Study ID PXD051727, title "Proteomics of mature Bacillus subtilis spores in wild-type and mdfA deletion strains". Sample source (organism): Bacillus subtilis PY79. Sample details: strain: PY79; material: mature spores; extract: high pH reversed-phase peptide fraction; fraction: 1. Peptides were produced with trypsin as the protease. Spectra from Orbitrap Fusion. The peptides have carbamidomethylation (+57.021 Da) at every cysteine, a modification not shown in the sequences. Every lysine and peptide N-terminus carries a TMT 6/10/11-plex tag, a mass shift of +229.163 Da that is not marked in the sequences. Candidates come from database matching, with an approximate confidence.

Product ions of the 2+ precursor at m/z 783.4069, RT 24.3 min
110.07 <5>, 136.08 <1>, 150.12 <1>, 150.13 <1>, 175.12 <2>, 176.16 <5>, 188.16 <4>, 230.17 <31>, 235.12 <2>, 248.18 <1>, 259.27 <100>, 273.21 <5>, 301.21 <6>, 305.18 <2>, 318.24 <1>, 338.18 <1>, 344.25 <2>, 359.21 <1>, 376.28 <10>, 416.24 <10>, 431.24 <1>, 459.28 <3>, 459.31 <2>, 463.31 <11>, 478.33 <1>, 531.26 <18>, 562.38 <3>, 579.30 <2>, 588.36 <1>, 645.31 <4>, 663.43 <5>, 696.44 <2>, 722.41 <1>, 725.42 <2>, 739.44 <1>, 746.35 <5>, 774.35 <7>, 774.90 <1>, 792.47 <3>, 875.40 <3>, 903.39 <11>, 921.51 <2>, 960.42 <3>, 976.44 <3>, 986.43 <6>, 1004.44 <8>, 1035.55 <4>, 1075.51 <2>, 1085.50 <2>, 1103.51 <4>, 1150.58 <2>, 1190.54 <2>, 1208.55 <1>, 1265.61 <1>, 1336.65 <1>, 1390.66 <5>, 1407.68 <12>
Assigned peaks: 376.28 is y1 +K, 463.31 is y2 +S, 562.38 is y3 +V, 663.43 is y4 +T, 792.47 is y5 +E, 921.51 is y6 +E, 1035.55 is y7 +N, 1150.58 is y8 +D, 1265.61 is y9 +D, 301.21 is b1 +A, 416.24 is b2 +D, 531.26 is b3 +D, 645.31 is b4 +N, 774.35 is b5 +E, 903.39 is b6 +E, 1004.44 is b7 +T, 1103.51 is b8 +V, 1190.54 is b9 +S, 986.43 is b7-H2O, 1085.50 is b8-H2O, 273.21 is a1, 746.35 is a5, 875.40 is a6, 976.44 is a7, 1075.51 is a8, 774.90 is parent-NH3 2+, 230.17 is tag ion
Likeliest peptide: ADDNEETVSK - high
Modified residues: only the fixed ones; Molecular formula: C59[13C]8H110N14[15N]2O26; Theoretical neutral mass: 1564.7986 Da; Observed mass: 1564.799 Da; Residues whose order the peaks leave open: none